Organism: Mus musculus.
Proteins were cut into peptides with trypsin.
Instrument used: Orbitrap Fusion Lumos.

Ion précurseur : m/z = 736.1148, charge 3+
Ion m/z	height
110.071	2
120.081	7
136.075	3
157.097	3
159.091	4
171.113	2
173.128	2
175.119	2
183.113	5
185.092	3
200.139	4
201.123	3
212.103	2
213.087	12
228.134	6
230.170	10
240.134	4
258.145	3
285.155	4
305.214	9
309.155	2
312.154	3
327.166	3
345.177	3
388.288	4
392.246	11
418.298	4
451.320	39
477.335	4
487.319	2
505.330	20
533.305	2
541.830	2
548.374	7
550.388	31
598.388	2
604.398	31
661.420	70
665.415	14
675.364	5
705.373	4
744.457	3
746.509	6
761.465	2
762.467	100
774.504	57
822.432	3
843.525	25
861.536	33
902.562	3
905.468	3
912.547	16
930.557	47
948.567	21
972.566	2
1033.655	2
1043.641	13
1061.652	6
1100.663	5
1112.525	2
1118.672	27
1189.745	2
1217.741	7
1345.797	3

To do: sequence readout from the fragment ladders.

Charge 3+ and m/z 736.1148 put the neutral mass of the precursor at 2205.323 Da.

y series | from C-terminus | start H2O + H+ (19.018):
y1 451.320: +432.302 = K(+304.21)
y2 550.388: +99.068 = V
y3 665.415: +115.027 = D
y4 762.467: +97.052 = P
Intact peptide (MH+) less the final y ion: 1443.86 = a gap, left open

b series, N-terminal residue first, counted from a proton (1.007):
b1 392.246: +391.239 = S with the terminal +304.21
b2 505.330: +113.084 = L/I
b3 604.398: +99.068 = V
b4 661.420: +57.022 = G
b5 774.504: +113.084 = L/I
b6 861.536: +87.032 = S
b7 948.567: +87.031 = S
b8 1061.652: +113.085 = L/I
b9 1118.672: +57.020 = G
b10 1217.741: +99.069 = V
b11 1345.797: +128.056 = Q

Joining the ladders at b 1345.797 and y 762.467: 99.07 = V

(tmtpro)-SIVGLSSLGVQVPDVK(tmtpro), calculated mass 2205.323 Da, is the peptide that was matched. Caveat: nothing in these steps tells L from I.

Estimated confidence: 99%
Ions assigned: y4 (762.467); b4 (661.420); b5 (774.504); b7-H2O (930.557); y1 (451.320); b6 (861.536); y2 (550.388); b3 (604.398); b9 (1118.672); b6-H2O (843.525); b7 (948.567); b2 (505.330); y3 (665.415); b8-H2O (1043.641); internal PD (213.087); b1 (392.246); whole tag (305.214); b10 (1217.741); a5 (746.509); internal VQ (228.134); b8 (1061.652); b9-H2O (1100.663); internal LS-H2O (183.113); internal GVQ (285.155); internal VQ-CO (200.139); internal GLS-H2O (240.134); a2 (477.335); internal PD-CO (185.092); internal GLSS (345.177); internal VG (157.097); b11 (1345.797); y4-H2O (744.457); internal LS (201.123); internal VPD (312.154); internal GLS (258.145); a10 (1189.745); internal LS-CO (173.128); a8 (1033.655); y6-NH3 (972.566); internal GL (171.113); b2-H2O (487.319)